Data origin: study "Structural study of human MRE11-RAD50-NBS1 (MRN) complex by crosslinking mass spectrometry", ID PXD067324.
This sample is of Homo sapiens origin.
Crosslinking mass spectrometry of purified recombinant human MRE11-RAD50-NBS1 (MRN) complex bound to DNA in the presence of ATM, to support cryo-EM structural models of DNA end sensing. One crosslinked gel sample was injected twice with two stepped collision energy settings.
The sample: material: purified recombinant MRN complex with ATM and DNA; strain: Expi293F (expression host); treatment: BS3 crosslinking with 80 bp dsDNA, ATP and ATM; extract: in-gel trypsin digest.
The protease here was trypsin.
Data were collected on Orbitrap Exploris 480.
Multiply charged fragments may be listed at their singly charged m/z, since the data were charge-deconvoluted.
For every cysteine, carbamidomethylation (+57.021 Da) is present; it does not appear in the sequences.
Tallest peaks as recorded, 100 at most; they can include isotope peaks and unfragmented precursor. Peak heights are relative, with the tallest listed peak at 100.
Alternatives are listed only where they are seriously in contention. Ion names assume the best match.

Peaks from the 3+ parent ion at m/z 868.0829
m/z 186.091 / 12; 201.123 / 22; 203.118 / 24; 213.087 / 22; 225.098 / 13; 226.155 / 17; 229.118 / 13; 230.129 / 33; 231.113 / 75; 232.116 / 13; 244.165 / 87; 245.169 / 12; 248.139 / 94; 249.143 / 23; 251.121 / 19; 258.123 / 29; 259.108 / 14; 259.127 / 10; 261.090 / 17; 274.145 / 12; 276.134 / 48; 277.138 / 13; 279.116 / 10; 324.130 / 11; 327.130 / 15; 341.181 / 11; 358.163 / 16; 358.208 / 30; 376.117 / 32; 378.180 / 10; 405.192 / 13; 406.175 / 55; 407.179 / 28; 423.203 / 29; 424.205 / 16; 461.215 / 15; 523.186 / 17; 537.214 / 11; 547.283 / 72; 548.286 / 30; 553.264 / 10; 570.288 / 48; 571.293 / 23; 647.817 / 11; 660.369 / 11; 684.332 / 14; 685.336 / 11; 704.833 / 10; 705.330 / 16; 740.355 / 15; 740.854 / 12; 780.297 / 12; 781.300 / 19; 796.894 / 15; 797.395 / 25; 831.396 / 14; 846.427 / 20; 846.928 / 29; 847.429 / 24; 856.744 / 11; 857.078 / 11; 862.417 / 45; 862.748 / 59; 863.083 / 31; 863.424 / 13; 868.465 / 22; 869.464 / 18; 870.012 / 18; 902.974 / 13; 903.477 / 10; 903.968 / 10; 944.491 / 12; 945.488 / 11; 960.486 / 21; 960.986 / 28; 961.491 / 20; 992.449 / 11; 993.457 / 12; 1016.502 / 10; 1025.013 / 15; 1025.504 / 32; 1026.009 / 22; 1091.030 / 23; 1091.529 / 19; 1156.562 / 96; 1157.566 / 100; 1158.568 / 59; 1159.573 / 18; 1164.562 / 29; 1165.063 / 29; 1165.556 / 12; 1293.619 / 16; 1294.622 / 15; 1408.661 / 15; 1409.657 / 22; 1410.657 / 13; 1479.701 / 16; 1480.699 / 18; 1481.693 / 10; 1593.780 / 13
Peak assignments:
244.165: y2 +PK
358.208: y3 +N
570.288: y5 +PD
684.332: y6 +N
831.396: y7 +F
944.491: y8 +I
1156.562: y10 +PD
1293.619: y11 +H
1408.661: y12 +N(+0.98)
704.833: y12^2
1479.701: y13 +A
740.355: y13^2
796.894: y14^2 +L
846.427: y15^2 +V
902.974: y16^2 +I
960.486: y17^2 +D
1025.013: y18^2 +E
276.134: b2 +QF
423.203: b3 +F
226.155: y2-18
341.181: y3-17
553.264: y5-17
1016.502: y18-17^2
258.123: b2-18
259.108: b2-17
405.192: b3-18
406.175: b3-17
537.214: b4-17
780.297: b6-18
781.300: b6-17
992.449: b8-18
993.457: b8-17
248.139: a2
862.417: precursor-17^3
201.123: int DI-28
213.087: int PD
229.118: int DI
251.121: int FM-28
261.090: int ME
279.116: int FM
324.130: int AN(+0.98)H
327.130: int NPD
358.163: int EDI
376.117: int MED
523.186: int FMED
245.169: y2 M+1
249.143: a2 M+1
259.127: b2-18 M+1
277.138: b2 M+1
407.179: b3-17 M+1
424.205: b3 M+1
571.293: y5 M+1
685.336: y6 M+1
705.330: y12^2 M+1
740.854: y13^2 M+1
797.395: y14^2 M+1
846.928: y15^2 M+1
847.429: y15^2 M+2
862.748: precursor-17^3 M+1
863.083: precursor-17^3 M+2
863.424: precursor-17^3 M+3
903.477: y16^2 M+1
945.488: y8 M+1
960.986: y17^2 M+1
961.491: y17^2 M+2
1157.566: y10 M+1
1158.568: y10 M+2
1159.573: y10 M+3
1294.622: y11 M+1
1409.657: y12 M+1
1410.657: y12 M+2
1480.699: y13 M+1
1481.693: y13 M+2
Plausible peptides:
* QFFMEDIVLAN(+0.98)HPDIFNPDNPK (confidence 0.70)